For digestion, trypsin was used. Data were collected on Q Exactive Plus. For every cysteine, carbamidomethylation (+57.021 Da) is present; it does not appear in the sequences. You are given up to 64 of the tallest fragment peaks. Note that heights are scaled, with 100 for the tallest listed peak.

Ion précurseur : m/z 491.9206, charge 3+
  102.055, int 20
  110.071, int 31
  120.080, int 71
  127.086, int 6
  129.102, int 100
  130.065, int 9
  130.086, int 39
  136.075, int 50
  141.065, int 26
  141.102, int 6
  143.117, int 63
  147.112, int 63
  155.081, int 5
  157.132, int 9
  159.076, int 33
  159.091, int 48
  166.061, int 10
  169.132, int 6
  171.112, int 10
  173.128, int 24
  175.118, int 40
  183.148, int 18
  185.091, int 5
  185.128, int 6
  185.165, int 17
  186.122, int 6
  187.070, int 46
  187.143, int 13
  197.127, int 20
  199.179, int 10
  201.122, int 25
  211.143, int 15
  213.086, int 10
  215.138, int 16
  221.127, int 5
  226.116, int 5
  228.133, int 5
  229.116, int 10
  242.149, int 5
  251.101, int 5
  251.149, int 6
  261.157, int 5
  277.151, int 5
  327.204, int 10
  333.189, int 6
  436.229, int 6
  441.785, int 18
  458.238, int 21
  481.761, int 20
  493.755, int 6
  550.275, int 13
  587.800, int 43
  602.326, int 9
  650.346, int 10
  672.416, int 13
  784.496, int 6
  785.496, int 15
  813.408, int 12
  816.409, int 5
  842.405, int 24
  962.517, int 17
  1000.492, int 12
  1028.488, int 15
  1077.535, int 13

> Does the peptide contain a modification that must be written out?
Modifications to report: none.

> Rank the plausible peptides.
1) GEIPDGFRPTAWK | confident

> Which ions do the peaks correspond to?
102.055 (Imm-E), 120.080 (Imm-F), 129.102 (y1-H2O), 130.086 (y1-NH3), 147.112 (y1), 159.076 (a2), 159.091 (Imm-W), 187.070 (b2), 333.189 (y2), 481.761 (y8++), 587.800 (y10++), 602.326 (y5), 962.517 (y8), 1077.535 (y9)

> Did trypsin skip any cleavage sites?
No.

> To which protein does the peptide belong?
Metallo-beta-lactamase domain-containing protein (PHATRDRAFT_44673, B7FUW1), residues 171 to 183.

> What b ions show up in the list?
b2.

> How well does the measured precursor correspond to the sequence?
The expected m/z is 491.9210, making the error -0.8 ppm.